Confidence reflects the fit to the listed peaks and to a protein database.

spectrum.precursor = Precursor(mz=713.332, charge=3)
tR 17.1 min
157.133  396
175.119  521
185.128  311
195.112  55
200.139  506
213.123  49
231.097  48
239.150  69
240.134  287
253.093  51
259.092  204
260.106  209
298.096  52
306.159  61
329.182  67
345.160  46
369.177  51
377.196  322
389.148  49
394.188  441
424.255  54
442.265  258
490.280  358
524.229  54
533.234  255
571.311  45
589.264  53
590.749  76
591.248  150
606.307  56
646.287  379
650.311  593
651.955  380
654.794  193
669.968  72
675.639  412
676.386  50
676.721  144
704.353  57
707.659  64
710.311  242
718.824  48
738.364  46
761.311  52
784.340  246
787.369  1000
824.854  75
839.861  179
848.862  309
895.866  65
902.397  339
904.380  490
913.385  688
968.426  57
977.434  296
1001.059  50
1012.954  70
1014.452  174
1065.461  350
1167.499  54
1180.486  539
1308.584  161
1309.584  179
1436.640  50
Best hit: IAKEEMQKDYDHC[Carbamidomethyl]LAMR
Confidence: very high, 99%
Mods: carbamidomethylation on C13 | Chemical formula: C89H144N26O29S3 | Calculated monoisotopic mass: 2136.9755 Da | Backbone bonds with an ion: 16 of 16 | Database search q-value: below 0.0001 | Protein's organism: Aliivibrio salmonicida
Marked peaks: a(2) 157.133 | y(1) 175.119 | b(2) 185.128 | int(AK) 200.139 | b(4)-NH3^2 213.123 | int(EE-CO) 231.097 | int(DH) 253.093 | int(EE) 259.092 | int(MQ) 260.106 | int(HC[Carbamidomethyl]) 298.096 | y(2) 306.159 | int(AKE) 329.182 | int(C[Carbamidomethyl]LA) 345.160 | y(3) 377.196 | int(EMQ) 389.148 | y(6)^2 394.188 | b(4)-H2O 424.255 | b(4) 442.265 | y(4) 490.280 | y(8)-H2O^2 524.229 | y(8)^2 533.234 | b(5) 571.311 | y(9)^2 590.749 | y(10)-NH3^2 646.287 | y(5) 650.311 | y(15)^3 651.955 | y(10)^2 654.794 | y(16)^3 675.639 | precursor-NH3^3 707.659 | y(11)-NH3^2 710.311 | y(11)^2 718.824 | y(12)^2 784.340 | y(6) 787.369 | b(13)^2 824.854 | y(13)-H2O^2 839.861 | y(13)^2 848.862 | y(7) 902.397 | y(14)-H2O^2 904.380 | y(14)^2 913.385 | y(15)-H2O^2 968.426 | y(15)^2 977.434 | y(16)^2 1012.954 | y(8) 1065.461 | y(9) 1180.486 | y(10) 1308.584 | y(10) isotope 1309.584 | y(11) 1436.640

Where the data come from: Taxonomy: Aliivibrio salmonicida LFI1238. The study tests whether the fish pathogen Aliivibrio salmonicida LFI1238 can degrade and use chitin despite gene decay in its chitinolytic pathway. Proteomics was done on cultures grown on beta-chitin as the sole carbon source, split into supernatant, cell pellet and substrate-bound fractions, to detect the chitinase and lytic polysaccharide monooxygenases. Digest: trypsin. Fragment spectra were generated by HCD and measured on Q Exactive.